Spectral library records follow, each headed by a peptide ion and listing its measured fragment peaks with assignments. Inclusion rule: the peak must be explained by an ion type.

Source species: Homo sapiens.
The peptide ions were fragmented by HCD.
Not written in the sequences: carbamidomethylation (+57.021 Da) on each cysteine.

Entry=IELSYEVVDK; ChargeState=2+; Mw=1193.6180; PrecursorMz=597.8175
Mass,RA,ion
84.0448,0.06,immonium E-H2O
84.0812,0.13,immonium K-NH3
86.0970,1.00,immonium L/I
102.0554,0.08,immonium E
129.1025,0.17,y1-H2O
130.0862,0.06,y1-NH3
136.0759,0.14,immonium Y
147.1128,0.11,y1
201.1236,0.05,int LS
215.1389,0.41,a2
243.1340,0.40,b2
262.1401,0.07,y2
361.2077,0.10,y3
460.2753,0.06,y4
479.2118,0.05,int SYEV
589.3153,0.06,y5
752.3784,0.10,y6
839.4116,0.18,y7
952.4984,0.27,y8
1081.5388,0.08,y9
Posterior probability: 0.99

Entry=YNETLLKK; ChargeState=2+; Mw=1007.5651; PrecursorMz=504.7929
Mass,RA,ion
129.1034,0.19,y1-H2O
130.0875,0.06,y1-NH3
136.0769,1.00,immonium Y
147.1140,0.12,y1
242.1883,0.07,int LK
244.0944,0.04,int NE
250.1209,0.05,a2
257.1998,0.03,y2-H2O
261.0891,0.11,b2-NH3
275.2098,0.13,y2
278.1158,0.23,b2
326.1737,0.03,int ETL-H2O
344.1839,0.04,int ETL
388.2947,0.08,y3
390.1338,0.03,b3-NH3
407.1592,0.04,b3
423.2610,0.08,y7^2+
458.2249,0.03,int NETL
495.7879,0.03,prec-H2O^2+
496.2826,0.12,prec-NH3^2+
501.3796,0.07,y4
602.4283,0.20,y5
713.4629,0.06,y6-H2O
731.4717,0.34,y6
828.4915,0.11,y7-NH3
845.5152,0.32,y7
Posterior probability: 0.99

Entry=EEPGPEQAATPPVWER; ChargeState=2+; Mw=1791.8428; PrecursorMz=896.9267
Mass,RA,ion
155.0815,0.02,int PG
175.1187,0.03,y1
227.1016,0.02,int EP
259.0918,0.01,b2
284.1235,0.02,int EPG
355.1590,0.03,int PEQ
381.1756,0.12,int EPGP
490.2386,0.07,y3
509.2334,0.07,int PGPEQ
580.2686,0.05,int PGPEQA
690.8477,0.03,y12^2+
758.8813,0.03,y14-H2O^2+
767.8839,1.00,y14^2+
783.4127,0.43,y6
884.4594,0.15,y7
955.4998,0.20,y8
1026.5322,0.15,y9
1154.5952,0.09,y10
Posterior probability: 0.99

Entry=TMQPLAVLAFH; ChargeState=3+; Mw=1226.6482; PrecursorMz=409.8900
Mass,RA,ion
110.0718,0.28,immonium H
120.0812,0.04,immonium F
156.0768,1.00,y1
183.1498,0.05,int PL-CO
205.1001,0.15,a2
211.1440,0.07,int PL
233.0947,0.05,b2
260.1071,0.04,int MQ
282.1805,0.09,int PLA
284.1961,0.04,int LAV
285.1349,0.16,y2-H2O
303.1453,0.26,y2
339.2019,0.05,int QPL
361.1526,0.09,b3
374.1811,0.27,y3
458.2049,0.07,b4
487.2677,0.34,y4
586.3333,0.07,y5
624.3157,0.05,b6-H2O
642.3320,0.06,b6
Posterior probability: 0.99

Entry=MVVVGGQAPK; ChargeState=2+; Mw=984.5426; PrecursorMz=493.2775
Mass,RA,ion
129.1022,0.30,y1-H2O
130.0864,0.07,y1-NH3
147.1127,0.11,y1
171.1488,0.21,int VV-CO
199.1439,0.08,int VV
203.1209,1.00,a2
226.1546,0.11,y2-H2O
231.1157,0.56,b2
243.1084,0.09,int GGQ
244.1650,0.34,y2
314.1445,0.11,int GGQA
315.2040,0.10,y3
330.1844,0.14,b3
500.2825,0.06,y5
557.3041,0.62,y6
656.3724,0.42,y7
755.4412,0.35,y8
Posterior probability: 0.99